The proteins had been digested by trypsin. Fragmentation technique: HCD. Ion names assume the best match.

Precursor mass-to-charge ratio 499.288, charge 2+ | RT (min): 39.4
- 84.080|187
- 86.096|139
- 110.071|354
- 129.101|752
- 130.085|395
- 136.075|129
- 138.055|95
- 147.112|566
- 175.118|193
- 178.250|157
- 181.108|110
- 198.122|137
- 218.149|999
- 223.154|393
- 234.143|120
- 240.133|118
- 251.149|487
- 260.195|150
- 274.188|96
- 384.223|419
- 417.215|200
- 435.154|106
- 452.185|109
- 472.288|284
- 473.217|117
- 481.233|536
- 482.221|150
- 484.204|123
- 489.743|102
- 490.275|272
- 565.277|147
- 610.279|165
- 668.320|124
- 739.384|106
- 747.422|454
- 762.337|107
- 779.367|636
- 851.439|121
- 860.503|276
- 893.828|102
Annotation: 84.080 immonium K-NH3, 86.096 immonium L/I, 110.071 immonium H, 129.101 y1-H2O, 130.085 y1-NH3, 147.112 y1, 223.154 a2, 251.149 b2, 260.195 y2, 473.217 LTEE internal, 481.233 b4, 490.275 parent-H2O++, 610.279 b5, 747.422 y6, 860.503 y7
What it could be:
#1 HLTEEKLK (prob. 98%)
Chemical formula: C44H76N12O14
Calculated monoisotopic mass: 996.5604 Da
Order taken from the database: T3-E4